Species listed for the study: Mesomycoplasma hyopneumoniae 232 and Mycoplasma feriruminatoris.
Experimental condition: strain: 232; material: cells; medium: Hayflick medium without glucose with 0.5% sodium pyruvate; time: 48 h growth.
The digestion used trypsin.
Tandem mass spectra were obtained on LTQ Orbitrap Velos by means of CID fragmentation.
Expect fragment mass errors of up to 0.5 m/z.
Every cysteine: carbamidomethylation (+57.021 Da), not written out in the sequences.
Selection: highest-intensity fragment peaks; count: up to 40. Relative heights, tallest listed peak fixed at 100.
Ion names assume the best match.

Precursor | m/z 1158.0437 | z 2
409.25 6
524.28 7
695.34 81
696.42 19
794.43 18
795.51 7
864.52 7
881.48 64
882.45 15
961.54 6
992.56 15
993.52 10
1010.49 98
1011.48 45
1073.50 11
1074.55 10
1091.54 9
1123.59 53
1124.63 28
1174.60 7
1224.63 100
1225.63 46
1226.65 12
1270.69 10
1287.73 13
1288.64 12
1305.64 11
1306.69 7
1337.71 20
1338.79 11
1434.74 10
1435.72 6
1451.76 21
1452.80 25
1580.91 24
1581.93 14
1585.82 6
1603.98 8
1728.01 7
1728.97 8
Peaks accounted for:
409.25: y(3)
524.28: y(4)
695.34: y(6)
696.42: y(6) 13C
794.43: y(7)
795.51: y(7) 13C
881.48: y(8)
882.45: y(8) 13C
961.54: b(9)-NH3
992.56: y(9)-H2O
1010.49: y(9)
1011.48: y(9) 13C
1073.50: b(10)-H2O
1091.54: b(10)
1123.59: y(10)
1124.63: y(10) 13C
1174.60: b(11)-H2O
1224.63: y(11)
1225.63: y(11) 13C
1287.73: b(12)-H2O
1305.64: b(12)
1306.69: b(12) 13C
1337.71: y(12)
1338.79: y(12) 13C
1434.74: b(13)
1435.72: b(13) 13C
1451.76: y(13)
1580.91: y(14)
1581.93: y(14) 13C
1603.98: b(15)-NH3
1728.01: y(15)
1728.97: y(15) 13C
Likeliest peptide: IDGSTNFENLTIESVGNDFSR
Posterior probability: 99%
Modifications: none | Mass error: +0.7 ppm | Cleavages seen: 12 of 20 | From protein: Membrane lipoprotein (mhp640, Q5ZZR7) | Residues: 82-102 | Species: Mesomycoplasma hyopneumoniae | Measured neutral mass: 2314.073 Da | Order not fixed by the main ion series: I1-N6, G16-N17, F19-R21